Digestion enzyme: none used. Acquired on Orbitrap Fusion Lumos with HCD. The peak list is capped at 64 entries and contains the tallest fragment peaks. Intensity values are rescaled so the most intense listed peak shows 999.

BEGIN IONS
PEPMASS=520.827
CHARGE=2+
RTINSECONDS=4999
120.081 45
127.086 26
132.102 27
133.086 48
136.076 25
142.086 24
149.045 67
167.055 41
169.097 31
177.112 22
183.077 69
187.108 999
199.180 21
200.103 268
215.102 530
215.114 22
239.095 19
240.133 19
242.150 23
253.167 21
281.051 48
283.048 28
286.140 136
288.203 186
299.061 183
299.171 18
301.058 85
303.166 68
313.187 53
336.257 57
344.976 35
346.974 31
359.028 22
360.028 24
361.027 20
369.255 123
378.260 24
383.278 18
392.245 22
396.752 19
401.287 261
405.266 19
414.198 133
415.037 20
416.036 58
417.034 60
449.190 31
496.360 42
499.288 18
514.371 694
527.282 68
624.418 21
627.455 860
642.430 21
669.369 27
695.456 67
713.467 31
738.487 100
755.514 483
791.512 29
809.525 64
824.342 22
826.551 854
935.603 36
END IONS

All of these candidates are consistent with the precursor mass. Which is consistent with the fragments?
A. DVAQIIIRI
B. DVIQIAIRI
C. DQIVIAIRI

The answer is A, DVAQIIIRI. Per candidate, the matched b and y ions number 12 for A, 6 for B and 3 for C.

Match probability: 99%
Annotated peaks:
132.102	y_1
187.108	a_2
200.103	int(AQ)
215.102	b_2
242.150	int(QI)
286.140	b_3
288.203	y_2
299.171	int(VAQ)
313.187	int(AQI)
378.260	y_6++
383.278	y_3-H2O
401.287	y_3
405.266	y_7-NH3++
414.198	b_4
496.360	y_4-H2O
499.288	a_5
514.371	y_4
527.282	b_5
627.455	y_5
738.487	y_6-NH3
755.514	y_6
809.525	y_7-NH3
826.551	y_7